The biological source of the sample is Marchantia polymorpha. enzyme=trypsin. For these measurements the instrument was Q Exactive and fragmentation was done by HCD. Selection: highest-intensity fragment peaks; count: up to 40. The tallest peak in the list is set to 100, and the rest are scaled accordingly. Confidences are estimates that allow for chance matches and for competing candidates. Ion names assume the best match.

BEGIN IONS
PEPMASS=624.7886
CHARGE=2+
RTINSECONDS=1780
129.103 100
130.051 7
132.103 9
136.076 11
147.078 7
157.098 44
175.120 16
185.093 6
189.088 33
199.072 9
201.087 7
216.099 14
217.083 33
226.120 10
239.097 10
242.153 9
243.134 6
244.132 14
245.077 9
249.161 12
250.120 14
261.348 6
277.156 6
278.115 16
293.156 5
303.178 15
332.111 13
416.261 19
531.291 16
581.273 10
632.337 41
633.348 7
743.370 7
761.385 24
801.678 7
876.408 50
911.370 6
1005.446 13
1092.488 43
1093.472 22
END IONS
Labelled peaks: 175.120 y1+ +R; 303.178 y2+ +Q; 416.261 y3+ +I; 531.291 y4+ +D; 632.337 y5+ +T; 761.385 y6+ +E; 876.408 y7+ +D; 1005.446 y8+ +E; 1092.488 y9+ +S; 157.098 b2+ +GV; 244.132 b3+ +S; 743.370 y6-H2O+; 226.120 b3-H2O+; 129.103 a2+; 189.088 SE-CO internal; 199.072 SE-H2O internal; 217.083 SE internal; 242.153 IQ internal; 245.077 ED internal; 332.111 SED internal
Proposed peptide: GVSEDETDIQR - 99%
Mods: none
Formula: C49H81N15O23
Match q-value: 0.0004
Precursor neutral mass: 1247.563 Da
Residues whose order the peaks leave open: G1-V2